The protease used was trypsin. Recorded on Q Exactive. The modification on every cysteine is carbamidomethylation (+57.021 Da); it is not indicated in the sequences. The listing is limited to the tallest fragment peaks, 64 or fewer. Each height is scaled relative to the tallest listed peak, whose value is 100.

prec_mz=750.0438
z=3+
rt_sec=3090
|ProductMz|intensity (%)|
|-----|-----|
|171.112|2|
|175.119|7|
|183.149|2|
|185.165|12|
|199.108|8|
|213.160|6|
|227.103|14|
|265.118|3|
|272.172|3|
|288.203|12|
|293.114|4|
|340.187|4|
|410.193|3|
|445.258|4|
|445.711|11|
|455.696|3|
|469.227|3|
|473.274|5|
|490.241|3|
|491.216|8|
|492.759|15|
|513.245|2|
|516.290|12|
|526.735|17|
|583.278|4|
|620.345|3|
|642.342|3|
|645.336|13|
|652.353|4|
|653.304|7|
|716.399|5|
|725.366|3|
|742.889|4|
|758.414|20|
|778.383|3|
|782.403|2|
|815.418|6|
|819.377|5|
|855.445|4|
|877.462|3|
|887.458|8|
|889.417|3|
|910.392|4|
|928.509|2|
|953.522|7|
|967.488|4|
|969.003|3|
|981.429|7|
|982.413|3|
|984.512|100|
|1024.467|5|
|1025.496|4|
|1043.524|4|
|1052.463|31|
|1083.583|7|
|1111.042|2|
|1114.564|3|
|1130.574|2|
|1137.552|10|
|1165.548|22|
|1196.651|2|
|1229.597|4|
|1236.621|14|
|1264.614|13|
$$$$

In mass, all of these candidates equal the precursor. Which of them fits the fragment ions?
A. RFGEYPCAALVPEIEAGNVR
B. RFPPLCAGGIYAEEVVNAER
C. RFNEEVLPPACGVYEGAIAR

A, sequence RFGEYPCAALVPEIEAGNVR. Matching the b and y ions to the spectrum gives 19 for A, 2 for B and 1 for C.

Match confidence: almost certain, 99%
Peak annotations: 175.119 [y(1)]; 185.165 [internal LV-CO]; 199.108 [internal PE-CO]; 213.160 [internal LV]; 227.103 [internal PE]; 265.118 [internal EY-CO]; 293.114 [internal EY]; 340.187 [internal PEI]; 455.696 [b(7)(2+)]; 469.227 [internal PEIE]; 490.241 [b(4)]; 491.216 [b(8)(2+)]; 492.759 [y(9)(2+)]; 516.290 [y(5)]; 526.735 [b(9)(2+)]; 583.278 [b(10)(2+)]; 645.336 [y(6)]; 653.304 [b(5)]; 758.414 [y(7)]; 887.458 [y(8)]; 910.392 [b(7)]; 967.488 [y(9)-NH3]; 981.429 [b(8)]; 984.512 [y(9)]; 1024.467 [a(9)]; 1052.463 [b(9)]; 1083.583 [y(10)]; 1137.552 [a(10)]; 1165.548 [b(10)]; 1236.621 [a(11)]; 1264.614 [b(11)]